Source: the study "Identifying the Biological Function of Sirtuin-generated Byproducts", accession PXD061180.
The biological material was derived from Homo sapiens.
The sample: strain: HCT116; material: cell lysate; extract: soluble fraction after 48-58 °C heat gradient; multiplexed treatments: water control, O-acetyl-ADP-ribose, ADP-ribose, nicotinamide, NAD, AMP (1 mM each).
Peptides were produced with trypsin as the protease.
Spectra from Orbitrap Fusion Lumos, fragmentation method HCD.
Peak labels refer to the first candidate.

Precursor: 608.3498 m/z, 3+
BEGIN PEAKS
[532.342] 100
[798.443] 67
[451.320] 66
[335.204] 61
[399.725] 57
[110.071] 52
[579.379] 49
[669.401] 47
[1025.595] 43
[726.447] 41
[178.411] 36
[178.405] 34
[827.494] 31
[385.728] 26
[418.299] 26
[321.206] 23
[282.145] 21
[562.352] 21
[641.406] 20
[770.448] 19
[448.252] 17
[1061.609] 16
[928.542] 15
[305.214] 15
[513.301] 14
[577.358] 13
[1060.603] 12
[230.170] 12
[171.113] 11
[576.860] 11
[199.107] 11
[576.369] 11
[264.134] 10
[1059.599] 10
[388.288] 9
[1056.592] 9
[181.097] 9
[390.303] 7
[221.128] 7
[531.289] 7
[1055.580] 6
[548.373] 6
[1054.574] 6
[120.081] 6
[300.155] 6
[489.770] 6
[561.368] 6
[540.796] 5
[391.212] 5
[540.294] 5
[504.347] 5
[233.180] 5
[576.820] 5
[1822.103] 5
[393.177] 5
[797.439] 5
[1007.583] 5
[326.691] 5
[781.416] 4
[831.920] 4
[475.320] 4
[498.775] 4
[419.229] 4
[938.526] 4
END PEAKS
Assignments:
* 532.342 = b_2
* 798.443 = b_4
* 451.320 = y_1
* 335.204 = b_3(2+)
* 399.725 = b_4(2+)
* 110.071 = Imm-H
* 579.379 = y_2
* 669.401 = b_3
* 1025.595 = y_6
* 726.447 = y_3
* 827.494 = y_4
* 418.299 = b_1
* 282.145 = internal PTT-H2O
* 562.352 = y_2-NH3
* 641.406 = a_3
* 770.448 = a_4
* 448.252 = b_5(2+)
* 928.542 = y_5
* 305.214 = tag ion
* 513.301 = y_6(2+)
* 171.113 = internal PT-CO
* 199.107 = internal PT
* 181.097 = internal PT-H2O
* 390.303 = a_1
* 120.081 = Imm-F
* 300.155 = internal PTT
* 489.770 = b_6-H2O(2+)
* 561.368 = y_2-H2O
* 540.796 = b_7-H2O(2+) iso1
* 391.212 = b_4-NH3(2+)
* 540.294 = b_7-H2O(2+)
* 504.347 = a_2
* 1007.583 = y_6-H2O
* 326.691 = b_3-NH3(2+)
* 781.416 = b_4-NH3
* 498.775 = b_6(2+)
Peptide candidates: {"(+304.21)-INHEPTTFQK(+304.21)": "secure, 99%"}
Modifications: a TMTpro tag on the N-terminus and a TMTpro tag on K10
Mass error: +2.3 ppm
Share of listed intensity explained: 74%
Bond coverage: 9 of 9
Species: Homo sapiens
Neutral mass: 1822.028 Da
Order not fixed by the main ion series: none